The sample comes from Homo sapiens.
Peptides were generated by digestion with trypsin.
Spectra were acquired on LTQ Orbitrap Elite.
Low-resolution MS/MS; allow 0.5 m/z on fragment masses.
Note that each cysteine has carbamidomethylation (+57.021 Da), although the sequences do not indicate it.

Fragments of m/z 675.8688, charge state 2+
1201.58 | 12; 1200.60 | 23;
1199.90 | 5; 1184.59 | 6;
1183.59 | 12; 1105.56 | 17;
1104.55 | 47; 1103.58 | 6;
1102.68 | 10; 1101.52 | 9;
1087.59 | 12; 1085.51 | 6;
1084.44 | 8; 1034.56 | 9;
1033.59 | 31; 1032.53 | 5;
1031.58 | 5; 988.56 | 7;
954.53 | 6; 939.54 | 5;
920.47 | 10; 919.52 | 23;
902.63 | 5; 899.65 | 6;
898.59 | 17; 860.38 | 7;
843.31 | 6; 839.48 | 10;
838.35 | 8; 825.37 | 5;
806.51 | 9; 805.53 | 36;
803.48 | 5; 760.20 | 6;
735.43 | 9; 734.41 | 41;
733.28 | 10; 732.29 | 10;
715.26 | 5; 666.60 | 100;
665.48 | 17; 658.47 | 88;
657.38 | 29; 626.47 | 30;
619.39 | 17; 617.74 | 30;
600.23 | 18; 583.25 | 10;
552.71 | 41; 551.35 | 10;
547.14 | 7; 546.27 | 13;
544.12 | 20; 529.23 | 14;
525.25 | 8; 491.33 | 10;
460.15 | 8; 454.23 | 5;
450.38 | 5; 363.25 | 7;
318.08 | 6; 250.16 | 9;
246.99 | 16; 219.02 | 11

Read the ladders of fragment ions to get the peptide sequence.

The 2+ precursor ion, m/z 675.8688, has neutral mass 1349.723 Da.

From a start of water plus a proton (19.018), the y ions read from the C-terminal end:
y2 250.16: +231.14 = a gap that could be A + C(+57.02)
y3 363.25: +113.09 = L/I
y4 491.33: +128.08 = K/Q
y5 619.39: +128.06 = K/Q
y6 734.41: +115.02 = D
y7 805.53: +71.12 = A
y8 919.52: +113.99 = N
y9 1033.59: +114.07 = N
y10 1104.55: +70.96 = A
Whole peptide (MH+) minus the last y ion: 246.18 = a gap that could be D + M, or F + V, or M(+15.99) + V

From a start of one proton (1.007), the b ions read from the N-terminal end:
b? 318.08: +317.07 = a gap that could be M + W
b? 546.27: +228.19 = a gap that could be D + L/I, or E + V, or M + P, or N + N
b? 732.29: +186.02 = a gap that could be W, or A + D, or E + G, or S + V
b? 860.38: +128.09 = K/Q
b? 988.56: +128.18 = K/Q
b? 1101.52: +112.96 = L/I
b? 1200.60: +99.08 = V
Last b ion to MH+ minus water: 132.12 = a stretch of undetermined residues

These steps get as far as (246.18 Da)ANNAD(K/Q)(K/Q)LV(132.12 Da), leaving the gaps open. Leu and Ile weigh the same, so both are written L.

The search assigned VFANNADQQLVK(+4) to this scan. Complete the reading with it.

246.18 Da is VF, whose residues add up to 246.137.
132.12 Da is K(+4), whose residues add up to 132.120.
Its calculated mass is 1349.724 Da, and the precursor gives 1349.723.

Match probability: 0.99
Annotated peaks: {"a2": 219.02, "y2": 250.16, "b3": 318.08, "y3": 363.25, "y4": 491.33, "b5-NH3": 529.23, "b5": 546.27, "y10²⁺": 552.71, "b6-NH3": 600.23, "y5": 619.39, "y11²⁺": 626.47, "precursor-H2O²⁺": 666.60, "b7-NH3": 715.26, "b7": 732.29, "y6": 734.41, "y6 13C": 735.43, "y7": 805.53, "y7 13C": 806.51, "b8-NH3": 843.31, "b8": 860.38, "y8-NH3": 902.63, "y8": 919.52, "y8 13C": 920.47, "b9": 988.56, "y9": 1033.59, "y9 13C": 1034.56, "b10-NH3": 1084.44, "b10-NH3 13C": 1085.51, "y10-NH3": 1087.59, "b10": 1101.52, "y10": 1104.55, "y10 13C": 1105.56, "b11-NH3": 1183.59, "b11-NH3 13C": 1184.59, "b11": 1200.60, "b11 13C": 1201.58}